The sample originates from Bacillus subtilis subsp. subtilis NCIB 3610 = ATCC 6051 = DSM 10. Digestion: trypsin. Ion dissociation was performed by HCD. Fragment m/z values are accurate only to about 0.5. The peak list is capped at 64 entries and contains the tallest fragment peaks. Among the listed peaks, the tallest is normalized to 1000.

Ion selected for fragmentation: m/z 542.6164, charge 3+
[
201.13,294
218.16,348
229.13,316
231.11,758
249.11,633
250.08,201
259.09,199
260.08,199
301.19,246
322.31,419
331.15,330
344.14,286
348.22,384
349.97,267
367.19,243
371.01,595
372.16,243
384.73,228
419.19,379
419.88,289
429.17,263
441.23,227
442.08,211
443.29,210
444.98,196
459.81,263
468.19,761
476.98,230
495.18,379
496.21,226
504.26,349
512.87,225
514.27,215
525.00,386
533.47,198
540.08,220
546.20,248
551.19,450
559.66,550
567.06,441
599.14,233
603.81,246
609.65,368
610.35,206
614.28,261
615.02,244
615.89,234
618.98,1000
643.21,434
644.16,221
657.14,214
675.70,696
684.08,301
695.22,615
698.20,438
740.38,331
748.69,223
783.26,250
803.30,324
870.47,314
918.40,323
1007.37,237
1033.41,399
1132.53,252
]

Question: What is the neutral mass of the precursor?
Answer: From (m/z − 1.00728) × 3 we get 1624.827 Da.

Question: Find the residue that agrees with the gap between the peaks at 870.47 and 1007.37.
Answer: A difference of 136.90 is observed; it matches histidine (H), residue mass 137.06.

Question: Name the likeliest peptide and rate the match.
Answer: EFITQHTAFGYLAK (99%)

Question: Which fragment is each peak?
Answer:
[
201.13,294 [?]
218.16,348 [y2+]
229.13,316 [?]
231.11,758 [?]
249.11,633 [a2+]
250.08,201 [?]
259.09,199 [b2-H2O+]
260.08,199 [?]
301.19,246 [?]
322.31,419 [?]
331.15,330 [y3+]
344.14,286 [?]
348.22,384 [?]
349.97,267 [?]
367.19,243 [?]
371.01,595 [?]
372.16,243 [?]
384.73,228 [?]
419.19,379 [?]
419.88,289 [?]
429.17,263 [b7++]
441.23,227 [?]
442.08,211 [?]
443.29,210 [?]
444.98,196 [?]
459.81,263 [?]
468.19,761 [?]
476.98,230 [?]
495.18,379 [?]
496.21,226 [?]
504.26,349 [y9++]
512.87,225 [?]
514.27,215 [?]
525.00,386 [?]
533.47,198 [?]
540.08,220 [?]
546.20,248 [?]
551.19,450 [y5+]
559.66,550 [?]
567.06,441 [b10++]
599.14,233 [?]
603.81,246 [?]
609.65,368 [?]
610.35,206 [?]
614.28,261 [?]
615.02,244 [?]
615.89,234 [?]
618.98,1000 [y11++]
643.21,434 [?]
644.16,221 [?]
657.14,214 [?]
675.70,696 [y12++]
684.08,301 [?]
695.22,615 [?]
698.20,438 [y6+]
740.38,331 [b13++]
748.69,223 [y13++]
783.26,250 [?]
803.30,324 [?]
870.47,314 [y8+]
918.40,323 [?]
1007.37,237 [y9+]
1033.41,399 [?]
1132.53,252 [b10+]
]